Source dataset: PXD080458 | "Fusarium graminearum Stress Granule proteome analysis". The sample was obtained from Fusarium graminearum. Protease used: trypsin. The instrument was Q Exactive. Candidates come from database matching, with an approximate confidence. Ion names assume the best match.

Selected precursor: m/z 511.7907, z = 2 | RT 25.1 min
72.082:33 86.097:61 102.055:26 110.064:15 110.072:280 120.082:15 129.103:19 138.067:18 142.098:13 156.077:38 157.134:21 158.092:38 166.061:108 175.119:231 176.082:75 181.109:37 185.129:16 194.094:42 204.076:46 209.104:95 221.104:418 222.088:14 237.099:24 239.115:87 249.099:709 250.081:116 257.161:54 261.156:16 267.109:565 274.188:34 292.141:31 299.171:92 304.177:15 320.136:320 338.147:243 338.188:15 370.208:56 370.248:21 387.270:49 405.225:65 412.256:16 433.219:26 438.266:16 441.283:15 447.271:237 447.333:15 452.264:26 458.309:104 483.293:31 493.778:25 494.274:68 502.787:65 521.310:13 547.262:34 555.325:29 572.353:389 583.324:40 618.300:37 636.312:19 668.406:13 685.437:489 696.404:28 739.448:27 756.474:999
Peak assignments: {"immonium V": 72.082, "immonium L/I": 86.097, "a1": 102.055, "immonium H": 110.072, "AI-CO internal": 157.134, "y1-NH3": 158.092, "y1": 175.119, "HA-CO internal": 181.109, "AI internal": 185.129, "HA internal": 209.104, "a2": 239.115, "b2-H2O": 249.099, "y2-NH3": 257.161, "b2": 267.109, "y2": 274.188, "AIN internal": 299.171, "b3-H2O": 320.136, "b3": 338.147, "AINA internal": 370.208, "y3-NH3": 370.248, "y3": 387.270, "INAL internal": 412.256, "b4-H2O": 433.219, "y4-NH3": 441.283, "y8++": 447.271, "y4": 458.309, "prec-H2O++": 502.787, "b5-H2O": 547.262, "y5-NH3": 555.325, "y5": 572.353, "b6-H2O": 618.300, "b6": 636.312, "y6-NH3": 668.406, "y6": 685.437, "y7-NH3": 739.448, "y7": 756.474}
Peptide matches:
  EHAINALVR | 99%
Monoisotopic mass: 1021.5669 Da
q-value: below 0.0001
Precursor neutral mass: 1021.567 Da
Residues the ladder does not order: none